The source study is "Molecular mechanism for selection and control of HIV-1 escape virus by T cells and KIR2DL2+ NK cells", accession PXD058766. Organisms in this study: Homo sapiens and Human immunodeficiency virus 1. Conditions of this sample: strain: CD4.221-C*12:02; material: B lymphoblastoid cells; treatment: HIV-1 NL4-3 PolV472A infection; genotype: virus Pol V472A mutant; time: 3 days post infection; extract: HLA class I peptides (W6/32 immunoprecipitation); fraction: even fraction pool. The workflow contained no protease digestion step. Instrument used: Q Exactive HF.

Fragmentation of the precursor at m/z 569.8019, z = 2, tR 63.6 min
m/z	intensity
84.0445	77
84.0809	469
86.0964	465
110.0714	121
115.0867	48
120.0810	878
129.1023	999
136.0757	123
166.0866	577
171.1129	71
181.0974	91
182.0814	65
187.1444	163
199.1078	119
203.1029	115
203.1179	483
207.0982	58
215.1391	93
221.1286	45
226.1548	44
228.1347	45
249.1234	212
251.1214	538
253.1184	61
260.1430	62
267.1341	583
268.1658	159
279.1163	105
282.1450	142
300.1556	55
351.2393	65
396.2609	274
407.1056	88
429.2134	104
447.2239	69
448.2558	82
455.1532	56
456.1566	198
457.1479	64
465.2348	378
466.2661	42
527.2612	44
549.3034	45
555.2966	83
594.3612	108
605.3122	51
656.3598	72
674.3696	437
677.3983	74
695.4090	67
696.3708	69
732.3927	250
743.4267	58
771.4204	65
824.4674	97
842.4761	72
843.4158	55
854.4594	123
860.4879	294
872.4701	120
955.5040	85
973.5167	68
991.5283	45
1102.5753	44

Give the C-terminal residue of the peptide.
Phenylalanine, F.

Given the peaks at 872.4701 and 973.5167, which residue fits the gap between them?
The observed gap, 101.0466, agrees with the residue mass of threonine (T), 101.0477.

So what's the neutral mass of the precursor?
1137.589 Da. Working: subtract the proton mass 1.00728 from the m/z, then multiply by 2.

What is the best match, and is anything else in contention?
FMKPGLPTTF [0.99]

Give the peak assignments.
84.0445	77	?
84.0809	469	imm. K-NH3
86.0964	465	imm. L/I
110.0714	121	?
115.0867	48	?
120.0810	878	imm. F
129.1023	999	?
136.0757	123	?
166.0866	577	y1+
171.1129	71	int(GL)
181.0974	91	int(PT-H2O)
182.0814	65	?
187.1444	163	?
199.1078	119	int(PT)
203.1029	115	int(TT)
203.1179	483	?
207.0982	58	?
215.1391	93	?
221.1286	45	?
226.1548	44	int(KP)
228.1347	45	?
249.1234	212	y2-H2O+
251.1214	538	a2+
253.1184	61	?
260.1430	62	int(MK)
267.1341	583	y2+
268.1658	159	int(PGL)
279.1163	105	b2+
282.1450	142	int(PTT-H2O)
300.1556	55	int(PTT)
351.2393	65	?
396.2609	274	int(KPGL)
407.1056	88	?
429.2134	104	?
447.2239	69	y4-H2O+
448.2558	82	?
455.1532	56	?
456.1566	198	?
457.1479	64	?
465.2348	378	y4+
466.2661	42	int(PGLPT)
527.2612	44	?
549.3034	45	?
555.2966	83	?
594.3612	108	?
605.3122	51	?
656.3598	72	b6-H2O+
674.3696	437	b6+
677.3983	74	?
695.4090	67	?
696.3708	69	?
732.3927	250	y7+
743.4267	58	a7+
771.4204	65	b7+
824.4674	97	?
842.4761	72	y8-H2O+
843.4158	55	?
854.4594	123	b8-H2O+
860.4879	294	y8+
872.4701	120	b8+
955.5040	85	b9-H2O+
973.5167	68	b9+
991.5283	45	y9+
1102.5753	44	?

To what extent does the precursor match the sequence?
The m/z should be 569.8019 in theory, so the error is 0.0 ppm.

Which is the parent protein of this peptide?
Gephyrin (GPHN, Q9NQX3, Homo sapiens), residues 600 to 609.

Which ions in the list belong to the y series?
y1, y2, y4, y7, y8 and y9.

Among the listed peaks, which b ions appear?
b2, b6, b7, b8 and b9.